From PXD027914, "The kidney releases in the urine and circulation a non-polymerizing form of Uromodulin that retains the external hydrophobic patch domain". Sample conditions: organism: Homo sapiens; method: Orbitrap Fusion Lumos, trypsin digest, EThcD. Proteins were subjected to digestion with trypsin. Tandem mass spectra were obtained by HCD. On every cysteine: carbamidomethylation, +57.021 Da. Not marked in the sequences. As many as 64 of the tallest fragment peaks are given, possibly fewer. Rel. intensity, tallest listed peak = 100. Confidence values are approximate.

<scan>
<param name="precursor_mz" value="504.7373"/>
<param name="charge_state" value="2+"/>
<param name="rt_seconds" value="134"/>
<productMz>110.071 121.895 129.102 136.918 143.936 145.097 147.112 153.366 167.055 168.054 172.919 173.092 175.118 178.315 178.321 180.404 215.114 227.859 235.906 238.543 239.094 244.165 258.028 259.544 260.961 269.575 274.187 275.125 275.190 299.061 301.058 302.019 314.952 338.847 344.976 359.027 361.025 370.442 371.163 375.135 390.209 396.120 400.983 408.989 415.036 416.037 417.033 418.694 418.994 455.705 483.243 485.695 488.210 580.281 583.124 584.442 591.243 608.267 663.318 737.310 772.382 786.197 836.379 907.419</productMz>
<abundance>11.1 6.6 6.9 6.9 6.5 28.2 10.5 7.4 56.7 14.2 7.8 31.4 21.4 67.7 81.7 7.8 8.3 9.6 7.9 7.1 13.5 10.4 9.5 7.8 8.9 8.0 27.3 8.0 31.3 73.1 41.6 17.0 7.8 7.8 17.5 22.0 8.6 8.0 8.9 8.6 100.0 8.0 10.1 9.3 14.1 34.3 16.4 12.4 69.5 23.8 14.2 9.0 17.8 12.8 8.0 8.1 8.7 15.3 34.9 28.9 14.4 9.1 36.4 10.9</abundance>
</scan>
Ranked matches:
#1 TAVEQEM(ox)GK	firm, 99%
Mods: oxidation on M7
Formula: C40H69N11O17S
Precursor error: +0.7 ppm
Intensity explained: 17%
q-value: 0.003
Observed mass: 1007.460 Da
Order taken from the database: Q5-G8
Ions assigned: 147.11 y1, 608.27 y5, 737.31 y6, 836.38 y7, 418.69 y7 2+, 907.42 y8, 173.09 b2, 129.10 y1-H2O, 591.24 y5-NH3, 772.38 y7-CH4SO, 145.10 a2, 244.17 a3